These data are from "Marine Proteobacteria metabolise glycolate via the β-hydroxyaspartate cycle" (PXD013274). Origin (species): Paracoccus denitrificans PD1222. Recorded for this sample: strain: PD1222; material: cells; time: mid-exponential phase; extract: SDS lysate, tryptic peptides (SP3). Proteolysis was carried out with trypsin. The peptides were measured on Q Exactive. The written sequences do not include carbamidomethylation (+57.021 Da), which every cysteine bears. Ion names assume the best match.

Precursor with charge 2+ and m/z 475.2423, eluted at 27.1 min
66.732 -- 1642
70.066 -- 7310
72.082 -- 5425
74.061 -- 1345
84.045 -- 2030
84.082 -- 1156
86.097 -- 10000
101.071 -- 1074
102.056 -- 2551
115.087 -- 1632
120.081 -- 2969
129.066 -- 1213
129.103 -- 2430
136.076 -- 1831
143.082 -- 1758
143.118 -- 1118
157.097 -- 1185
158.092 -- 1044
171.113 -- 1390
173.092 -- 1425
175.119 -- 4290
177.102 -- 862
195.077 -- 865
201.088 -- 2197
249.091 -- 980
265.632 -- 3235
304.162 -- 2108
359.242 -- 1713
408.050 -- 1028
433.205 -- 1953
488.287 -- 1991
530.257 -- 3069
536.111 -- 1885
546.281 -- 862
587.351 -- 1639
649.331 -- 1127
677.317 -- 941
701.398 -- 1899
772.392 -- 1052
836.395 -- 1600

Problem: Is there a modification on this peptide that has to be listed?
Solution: Yes, list oxidation on M1.

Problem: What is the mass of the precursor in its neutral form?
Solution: 948.470 Da [(m/z − 1.00728) × 2].

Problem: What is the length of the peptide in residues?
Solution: Peptide length = 8 residues.

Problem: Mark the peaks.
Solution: 175.12: y1, 359.24: y3, 488.29: y4, 587.35: y5, 701.40: y6, 249.09: b2, 158.09: y1-NH3, 72.08: imm. V, 74.06: imm. T, 84.05: imm. E-H2O, 86.10: imm. L/I, 102.06: imm. E

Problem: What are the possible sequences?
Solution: M(ox)TNVELAR, 99%

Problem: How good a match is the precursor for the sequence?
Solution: The expected m/z is 475.2422, making the error +0.2 ppm.

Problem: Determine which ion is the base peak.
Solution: Identity of m/z 86.097: imm. L/I - the immonium ion of leucine or isoleucine.

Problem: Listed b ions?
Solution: b2.

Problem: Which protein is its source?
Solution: Transcriptional regulator, AsnC family (Pden_2209, A1B457), residues 23 to 30.